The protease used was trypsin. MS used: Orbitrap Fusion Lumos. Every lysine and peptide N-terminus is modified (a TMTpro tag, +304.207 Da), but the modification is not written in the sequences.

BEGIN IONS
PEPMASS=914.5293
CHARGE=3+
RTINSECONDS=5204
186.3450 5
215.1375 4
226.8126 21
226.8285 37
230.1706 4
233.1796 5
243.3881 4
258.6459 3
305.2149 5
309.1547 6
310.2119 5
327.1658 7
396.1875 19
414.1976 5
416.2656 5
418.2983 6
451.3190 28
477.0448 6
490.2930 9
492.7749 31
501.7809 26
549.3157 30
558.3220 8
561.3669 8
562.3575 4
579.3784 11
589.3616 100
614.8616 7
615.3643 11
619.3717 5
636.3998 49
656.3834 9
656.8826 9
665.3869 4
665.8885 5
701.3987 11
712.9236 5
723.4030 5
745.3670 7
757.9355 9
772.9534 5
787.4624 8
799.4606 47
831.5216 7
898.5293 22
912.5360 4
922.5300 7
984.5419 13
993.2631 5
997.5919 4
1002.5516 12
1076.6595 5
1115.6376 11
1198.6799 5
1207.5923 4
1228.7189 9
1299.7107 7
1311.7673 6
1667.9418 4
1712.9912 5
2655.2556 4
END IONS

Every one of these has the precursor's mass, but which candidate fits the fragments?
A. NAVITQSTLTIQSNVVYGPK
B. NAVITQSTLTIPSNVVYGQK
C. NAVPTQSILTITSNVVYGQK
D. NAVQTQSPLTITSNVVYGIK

C (NAVPTQSILTITSNVVYGQK).

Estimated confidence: 99%
Fragment annotation: y1 = 451.3190 | y2 = 579.3784 | y3 = 636.3998 | y4 = 799.4606 | y5 = 898.5293 | y6 = 997.5919 | y8 = 1198.6799 | y9 = 1299.7107 | b2 = 490.2930 | b3 = 589.3616 | b5 = 787.4624 | b7 = 1002.5516 | b8 = 1115.6376 | b9 = 1228.7189 | y3-NH3 = 619.3717 | b7-H2O = 984.5419 | b10-H2O = 1311.7673 | a3 = 561.3669 | int. LT = 215.1375 | int. PTQ-H2O = 309.1547 | int. PTQ = 327.1658 | int. PTQS = 414.1976 | cleaved tag = 305.2149